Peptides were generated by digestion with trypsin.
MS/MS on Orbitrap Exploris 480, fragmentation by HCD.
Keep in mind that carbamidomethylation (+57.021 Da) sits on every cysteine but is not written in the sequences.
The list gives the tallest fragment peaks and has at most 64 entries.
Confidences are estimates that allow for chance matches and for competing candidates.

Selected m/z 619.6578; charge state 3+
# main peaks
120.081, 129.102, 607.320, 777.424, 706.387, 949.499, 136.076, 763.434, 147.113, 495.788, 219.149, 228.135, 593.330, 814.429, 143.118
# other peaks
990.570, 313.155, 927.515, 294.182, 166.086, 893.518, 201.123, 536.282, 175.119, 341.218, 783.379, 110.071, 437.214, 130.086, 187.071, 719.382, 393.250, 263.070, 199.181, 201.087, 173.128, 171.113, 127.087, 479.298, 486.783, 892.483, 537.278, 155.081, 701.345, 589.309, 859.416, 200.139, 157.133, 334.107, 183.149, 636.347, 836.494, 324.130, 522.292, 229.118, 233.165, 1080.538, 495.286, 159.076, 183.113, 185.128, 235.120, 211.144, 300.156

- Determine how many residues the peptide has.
  Length: 18 residues.

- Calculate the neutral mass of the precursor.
  1855.952 Da, obtained as 3 × (m/z − 1.00728).

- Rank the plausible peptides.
  - EHGIVAVAMGEGIAEVFK: almost certain

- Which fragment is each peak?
  * 147.113 = y1
* 294.182 = y2
* 393.250 = y3
* 522.292 = y4
* 593.330 = y5
* 763.434 = y7
* 892.483 = y8
* 949.499 = y9
* 1080.538 = y10
* 324.130 = b3
* 437.214 = b4
* 536.282 = b5
* 607.320 = b6
* 706.387 = b7
* 777.424 = b8
* 129.102 = y1-H2O
* 130.086 = y1-NH3
* 589.309 = b6-H2O
* 143.118 = int(GI-CO)
* 157.133 = int(IA-CO)
* 159.076 = int(GE-CO)
* 171.113 = int(GI)
* 185.128 = int(IA)
* 187.071 = int(GE)
* 201.087 = int(AE)
* 201.123 = int(EV-CO)
* 229.118 = int(EV)
* 300.156 = int(EGI)
* 341.218 = int(GIVA)
* 110.071 = H immonium
* 120.081 = F immonium

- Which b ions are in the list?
  b3, b4, b5, b6, b7 and b8.

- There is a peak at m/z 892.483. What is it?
  What appears at m/z 892.483 is y8, namely the last 8 residues (EGIAEVFK), charge 1+.

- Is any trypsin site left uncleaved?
  None were missed.

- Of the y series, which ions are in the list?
  y1, y2, y3, y4, y5, y7, y8, y9 and y10.